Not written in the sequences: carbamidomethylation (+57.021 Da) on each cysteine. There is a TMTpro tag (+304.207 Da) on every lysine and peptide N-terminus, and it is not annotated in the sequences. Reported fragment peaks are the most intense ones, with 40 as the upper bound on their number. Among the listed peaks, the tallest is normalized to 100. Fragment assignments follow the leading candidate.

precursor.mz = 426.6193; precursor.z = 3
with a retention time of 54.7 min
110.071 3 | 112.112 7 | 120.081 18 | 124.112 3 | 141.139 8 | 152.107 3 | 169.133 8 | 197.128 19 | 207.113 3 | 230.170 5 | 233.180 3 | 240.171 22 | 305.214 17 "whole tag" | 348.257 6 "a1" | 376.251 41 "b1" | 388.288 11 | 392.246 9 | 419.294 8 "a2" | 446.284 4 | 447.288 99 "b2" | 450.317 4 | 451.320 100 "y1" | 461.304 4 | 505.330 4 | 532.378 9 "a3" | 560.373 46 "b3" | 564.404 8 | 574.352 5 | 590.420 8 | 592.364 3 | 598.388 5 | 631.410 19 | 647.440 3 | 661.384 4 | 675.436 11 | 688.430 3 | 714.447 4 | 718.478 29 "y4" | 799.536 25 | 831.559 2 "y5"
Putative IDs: {"AALVAPK": 0.70, "AALAVPK": 0.15}
These differ by one swap of neighbours.

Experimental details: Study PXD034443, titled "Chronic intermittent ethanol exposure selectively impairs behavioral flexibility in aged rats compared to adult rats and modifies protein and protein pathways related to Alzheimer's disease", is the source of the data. The origin of the sample is Rattus norvegicus. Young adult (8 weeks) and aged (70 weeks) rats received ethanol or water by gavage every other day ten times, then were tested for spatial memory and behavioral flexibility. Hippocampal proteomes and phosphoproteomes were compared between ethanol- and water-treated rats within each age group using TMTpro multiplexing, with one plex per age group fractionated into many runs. Recorded for this sample: material: hippocampus; time: young adult (8 weeks old at start); tmt mix: ethanol gavage and water gavage rats; fraction: 15. The peptides result from digestion with trypsin. Acquired on Q Exactive HF.